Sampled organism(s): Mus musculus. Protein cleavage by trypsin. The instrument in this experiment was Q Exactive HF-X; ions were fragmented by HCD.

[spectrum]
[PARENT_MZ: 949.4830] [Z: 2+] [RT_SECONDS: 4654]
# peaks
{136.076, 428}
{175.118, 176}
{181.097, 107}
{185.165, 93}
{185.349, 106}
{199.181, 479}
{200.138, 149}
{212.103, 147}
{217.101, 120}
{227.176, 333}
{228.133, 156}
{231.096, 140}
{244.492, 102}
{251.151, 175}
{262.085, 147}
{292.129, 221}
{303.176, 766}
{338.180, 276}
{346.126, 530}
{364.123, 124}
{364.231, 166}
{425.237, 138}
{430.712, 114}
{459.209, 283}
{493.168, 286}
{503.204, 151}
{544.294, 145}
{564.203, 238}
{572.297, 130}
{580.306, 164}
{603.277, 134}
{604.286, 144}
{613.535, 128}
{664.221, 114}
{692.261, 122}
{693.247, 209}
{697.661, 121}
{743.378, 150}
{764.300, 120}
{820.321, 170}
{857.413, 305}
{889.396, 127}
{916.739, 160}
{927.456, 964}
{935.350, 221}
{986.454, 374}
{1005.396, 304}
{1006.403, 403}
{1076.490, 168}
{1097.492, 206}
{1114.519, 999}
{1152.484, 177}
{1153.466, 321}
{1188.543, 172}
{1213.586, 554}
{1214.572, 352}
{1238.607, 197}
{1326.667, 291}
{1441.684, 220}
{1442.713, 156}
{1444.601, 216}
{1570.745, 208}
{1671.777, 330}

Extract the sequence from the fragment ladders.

For precursor m/z 949.4830 and charge 2+: neutral mass 1896.951 Da.

y series, C-terminal residue first, counted from water plus a proton (19.018):
y1 175.118: +156.100 = R
y2 338.180: +163.062 = Y
y4 580.306: +242.126 = a gap (could be E + L/I, or K + N, in either order)
y5 743.378: +163.072 = Y
y6 857.413: +114.035 = N
y7 986.454: +129.041 = E
y8 1114.519: +128.065 = Q
y9 1213.586: +99.067 = V
y10 1326.667: +113.081 = L/I
y11 1441.684: +115.017 = D
y12 1570.745: +129.061 = E
y13 1671.777: +101.032 = T
From the final y ion to the whole peptide (MH+): 226.18 = a mass that would fit L/I + L/I

b ions in order from the N-terminus, measured from a proton (1.007):
b2 227.176: +226.169 = a mass that would fit L/I + L/I
b? 572.297: +345.121 = a gap of unknown composition

Reading, N- to C-terminus: [gap 226.169]TEDLVQENY[gap 242.126]YR (unresolved stretches are given as masses). Leu and Ile weigh the same, so both are written L.

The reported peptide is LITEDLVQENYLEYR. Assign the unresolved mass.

226.169 Da is LI, whose residues add up to 226.168.
242.126 Da is LE, whose residues add up to 242.127.
The peptide's calculated mass is 1896.947 Da.

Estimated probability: 99%
Fragment ions:
- 175.118: y1
- 338.180: y2
- 580.306: y4
- 743.378: y5
- 857.413: y6
- 986.454: y7
- 1114.519: y8
- 1213.586: y9
- 1326.667: y10
- 1441.684: y11
- 1570.745: y12
- 1671.777: y13
- 227.176: b2
- 572.297: b5
- 1097.492: y8-NH3
- 199.181: a2
- 544.294: a5
- 346.126: int(TED)
- 459.209: int(ITED)
- 136.076: Imm-Y